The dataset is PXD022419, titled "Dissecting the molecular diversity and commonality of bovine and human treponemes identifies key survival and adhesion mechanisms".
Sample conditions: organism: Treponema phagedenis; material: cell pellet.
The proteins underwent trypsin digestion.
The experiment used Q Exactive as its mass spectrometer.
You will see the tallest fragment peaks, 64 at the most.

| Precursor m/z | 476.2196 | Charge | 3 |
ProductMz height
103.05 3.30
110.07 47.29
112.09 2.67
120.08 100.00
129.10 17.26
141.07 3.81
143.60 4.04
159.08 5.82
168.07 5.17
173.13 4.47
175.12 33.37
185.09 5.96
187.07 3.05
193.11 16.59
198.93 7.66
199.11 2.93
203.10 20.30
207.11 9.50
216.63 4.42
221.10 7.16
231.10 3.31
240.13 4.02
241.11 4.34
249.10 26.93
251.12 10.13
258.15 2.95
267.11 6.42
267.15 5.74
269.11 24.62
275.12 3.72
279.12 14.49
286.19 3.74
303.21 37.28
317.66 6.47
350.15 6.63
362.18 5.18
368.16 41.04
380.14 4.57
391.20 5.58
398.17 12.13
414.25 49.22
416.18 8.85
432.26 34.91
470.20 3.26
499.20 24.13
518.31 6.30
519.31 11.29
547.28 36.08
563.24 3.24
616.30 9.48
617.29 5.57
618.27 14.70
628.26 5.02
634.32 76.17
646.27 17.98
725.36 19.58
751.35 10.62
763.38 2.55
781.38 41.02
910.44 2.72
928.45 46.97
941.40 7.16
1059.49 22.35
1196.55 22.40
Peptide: TEHMFFSDEKR
Confidence in the match: 0.99
Alternatives: none
Modifications: none
Precursor error: +1.6 ppm
Explained intensity: 82%
Protein: Pyruvate, phosphate dikinase (ppdK, A0A0B7GVS2)
Order not shown by the fragments: T1-E2
Peak labels: 110.07 is imm. H; 112.09 is imm. R-NH3; 120.08 is imm. F; 143.60 is y2-NH3++; 175.12 is y1; 203.10 is a2; 216.63 is y3++; 231.10 is b2; 240.13 is int(EK-H2O); 241.11 is int(HM-CO); 249.10 is int(EH-H2O); 251.12 is int(MF-CO); 258.15 is int(EK); 267.11 is int(EH); 269.11 is int(HM); 279.12 is int(MF); 286.19 is y2-NH3; 303.21 is y2; 317.66 is y5++; 350.15 is b3-H2O; 368.16 is b3; 391.20 is y6++; 414.25 is y3-H2O; 416.18 is int(HMF); 432.26 is y3; 499.20 is b4; 547.28 is y4; 563.24 is int(HMFF); 616.30 is y5-H2O; 617.29 is y5-NH3; 618.27 is a5; 628.26 is b5-H2O; 634.32 is y5; 646.27 is b5; 763.38 is y6-H2O; 781.38 is y6; 910.44 is y7-H2O; 928.45 is y7; 1059.49 is y8; 1196.55 is y9